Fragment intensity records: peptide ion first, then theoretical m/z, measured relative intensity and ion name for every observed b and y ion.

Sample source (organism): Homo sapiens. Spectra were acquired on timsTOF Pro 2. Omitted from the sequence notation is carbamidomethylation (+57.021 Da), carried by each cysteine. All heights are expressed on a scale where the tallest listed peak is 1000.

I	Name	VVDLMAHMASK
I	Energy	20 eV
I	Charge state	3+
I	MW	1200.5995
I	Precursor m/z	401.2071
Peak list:
  1003.470 [257] y9
  888.443 [418] y8
  775.359 [508] y7
  644.318 [765] y6
  629.333 [468] b6
  573.281 [387] y5
  551.773 [895] y10(2+)
  528.254 [576] b10(2+)
  502.239 [1000] y9(2+)
  444.725 [486] y8(2+)
  436.222 [238] y4
  388.183 [325] y7(2+)
  314.171 [433] b3
  305.182 [180] y3
  234.145 [412] y2

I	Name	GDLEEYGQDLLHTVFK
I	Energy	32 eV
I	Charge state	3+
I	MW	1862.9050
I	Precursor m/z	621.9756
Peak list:
  1157.631 [569] y10
  972.551 [229] y8
  857.524 [404] y7
  846.436 [722] y14(2+)
  789.894 [574] y13(2+)
  744.440 [350] y6
  725.372 [650] y12(2+)
  660.851 [1000] y11(2+)
  631.356 [422] y5
  579.319 [700] y10(2+)
  550.809 [686] y9(2+)
  544.225 [282] b5
  494.297 [229] y4
  415.182 [247] b4
  286.140 [282] b3

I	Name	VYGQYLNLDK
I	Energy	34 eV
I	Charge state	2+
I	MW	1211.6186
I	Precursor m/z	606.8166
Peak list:
  1113.557 [632] y9
  951.493 [607] b8
  950.494 [1000] y8
  893.473 [795] y7
  765.414 [530] y6
  611.282 [590] b5
  602.351 [479] y5
  489.267 [453] y4
  375.224 [461] y3

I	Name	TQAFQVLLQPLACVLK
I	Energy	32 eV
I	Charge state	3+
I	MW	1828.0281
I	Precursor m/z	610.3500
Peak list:
  1041.613 [473] y9
  1029.573 [293] b9
  800.470 [641] y7
  800.468 [228] y14(2+)
  675.346 [809] b6
  590.333 [539] y5
  576.278 [1000] b5
  519.296 [575] y4
  448.219 [335] b4

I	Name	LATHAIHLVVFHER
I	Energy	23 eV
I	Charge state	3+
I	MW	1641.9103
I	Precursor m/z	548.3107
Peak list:
  744.415 [320] b7
  687.357 [497] y5
  679.378 [550] y11(2+)
  607.356 [840] b6
  441.220 [775] y3
  429.253 [994] b8(2+)
  393.716 [1000] y6(2+)
  372.711 [775] b7(2+)

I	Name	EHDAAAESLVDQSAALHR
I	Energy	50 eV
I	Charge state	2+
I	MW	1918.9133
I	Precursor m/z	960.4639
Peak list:
  1653.819 [286] y16
  1396.718 [357] y13
  1325.681 [247] y12
  1196.638 [461] y11
  1138.501 [247] b11
  1109.606 [401] y10
  1023.474 [368] b10
  996.522 [357] y9
  924.406 [681] b9
  897.454 [494] y8
  811.322 [357] b8
  782.427 [643] y7
  724.290 [1000] b7
  654.368 [472] y6
  595.247 [401] b6
  524.210 [621] b5
  496.299 [445] y4
  453.173 [648] b4
  425.262 [780] y3
  382.136 [297] b3
  312.178 [313] y2
  267.109 [764] b2

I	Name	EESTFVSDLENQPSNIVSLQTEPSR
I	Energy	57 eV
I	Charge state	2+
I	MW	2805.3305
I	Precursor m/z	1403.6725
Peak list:
  1427.749 [463] y13
  1330.696 [1000] y12
  1016.537 [640] y9
  917.469 [566] y8
  830.437 [713] y7

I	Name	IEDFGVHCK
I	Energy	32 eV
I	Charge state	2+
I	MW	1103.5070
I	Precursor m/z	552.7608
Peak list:
  991.430 [1000] y8
  958.409 [382] b8
  862.388 [898] y7
  798.378 [334] b7
  747.361 [570] y6
  600.292 [834] y5
  562.251 [188] b5
  543.271 [563] y4
  505.229 [191] b4
  444.202 [815] y3
  358.161 [621] b3
  307.143 [777] y2

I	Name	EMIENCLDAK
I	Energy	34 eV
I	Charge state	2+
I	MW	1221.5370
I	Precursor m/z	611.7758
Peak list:
  962.461 [379] y8
  849.377 [674] y7
  720.334 [1000] y6
  606.292 [502] y5
  503.217 [313] b4
  446.261 [396] y4
  333.177 [379] y3

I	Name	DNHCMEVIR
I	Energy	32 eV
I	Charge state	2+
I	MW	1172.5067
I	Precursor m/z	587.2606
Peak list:
  944.444 [408] y7
  886.318 [733] b7
  807.385 [675] y6
  647.354 [892] y5
  516.314 [1000] y4